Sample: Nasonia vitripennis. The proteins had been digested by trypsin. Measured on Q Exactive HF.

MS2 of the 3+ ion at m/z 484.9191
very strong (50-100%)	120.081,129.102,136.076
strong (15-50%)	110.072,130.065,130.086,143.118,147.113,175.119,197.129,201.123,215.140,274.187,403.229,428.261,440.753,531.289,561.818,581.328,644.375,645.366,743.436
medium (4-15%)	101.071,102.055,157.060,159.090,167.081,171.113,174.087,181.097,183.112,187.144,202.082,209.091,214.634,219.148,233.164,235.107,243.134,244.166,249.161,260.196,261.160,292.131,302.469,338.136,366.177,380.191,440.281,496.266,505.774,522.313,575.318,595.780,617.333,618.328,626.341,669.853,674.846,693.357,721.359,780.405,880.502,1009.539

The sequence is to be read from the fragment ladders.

The precursor is at m/z 484.9191, its charge is 3+, and its neutral mass is 1451.735 Da.

The y ions, taken from the C-terminus, build up from water plus a proton (19.018):
y1 175.119: +156.101 = R
y2 274.187: +99.068 = V
y3 403.229: +129.042 = E
y4 531.289: +128.060 = Q
y5 644.375: +113.086 = L/I
y6 743.436: +99.061 = V
y7 880.502: +137.066 = H
y8 1009.539: +129.037 = E
Last y ion to whole peptide (MH+): 443.20 = unidentified residues

Together the steps give <gap 443.20>EHVLQEVR, with each open stretch written as its mass. L is written for L/I.

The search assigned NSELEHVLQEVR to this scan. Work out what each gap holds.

The gap of 443.20 is NSEL, calculated 443.202.
Peptide mass: 1451.737 Da (calculated).

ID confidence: confident
Assignments:
* 644.375 = y5
* 110.072 = immonium H
* 175.119 = y1
* 743.436 = y6
* 531.289 = y4
* 440.753 = y7^2+
* 274.187 = y2
* 403.229 = y3
* 561.818 = y9^2+
* 174.087 = a2
* 202.082 = b2
* 102.055 = immonium E
* 669.853 = y11^2+
* 880.502 = y7
* 626.341 = y10^2+
* 101.071 = immonium Q
* 496.266 = y8-18^2+
* 617.333 = y10-18^2+
* 1009.539 = y8
* 380.191 = LEH internal
* 366.177 = EHV internal